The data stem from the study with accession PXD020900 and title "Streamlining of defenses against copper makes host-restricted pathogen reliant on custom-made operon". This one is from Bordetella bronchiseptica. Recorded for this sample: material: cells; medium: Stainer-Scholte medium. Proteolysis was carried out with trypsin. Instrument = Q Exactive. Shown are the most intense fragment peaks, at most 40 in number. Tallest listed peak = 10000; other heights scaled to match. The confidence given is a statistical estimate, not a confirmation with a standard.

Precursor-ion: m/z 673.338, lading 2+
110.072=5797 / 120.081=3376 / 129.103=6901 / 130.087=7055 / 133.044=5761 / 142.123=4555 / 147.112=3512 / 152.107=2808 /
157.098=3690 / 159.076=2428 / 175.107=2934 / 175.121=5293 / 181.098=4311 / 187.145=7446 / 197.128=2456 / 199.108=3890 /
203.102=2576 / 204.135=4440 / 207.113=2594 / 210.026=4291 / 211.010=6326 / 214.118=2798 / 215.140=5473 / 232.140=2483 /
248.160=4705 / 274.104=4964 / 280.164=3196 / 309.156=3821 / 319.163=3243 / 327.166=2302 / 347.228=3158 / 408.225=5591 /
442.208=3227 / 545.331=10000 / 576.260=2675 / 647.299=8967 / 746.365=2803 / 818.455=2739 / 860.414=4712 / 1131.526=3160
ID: LTGDVNVAQEDGK - very likely, 90%
Mods: none | Share of listed intensity explained: 39% | Backbone bonds with an ion: 8 of 12 | Protein match: Large ribosomal subunit protein uL6 (rplF, Q7WRA8) | Taxon: Bordetella bronchiseptica | Neutral mass: 1344.661 Da | Cleavage: one end was not made by the enzyme | Stretches of unproven order: L1-T2, G3-V5, Q9-E10
Peak annotations: 147.112 = y1; 204.135 = y2; 319.163 = y3; 576.260 = y5; 647.299 = y6; 746.365 = y7; 860.414 = y8; 1131.526 = y11; 215.140 = b2; 129.103 = y1-H2O; 130.087 = y1-NH3; 197.128 = b2-H2O; 187.145 = a2; 274.104 = int(TGD)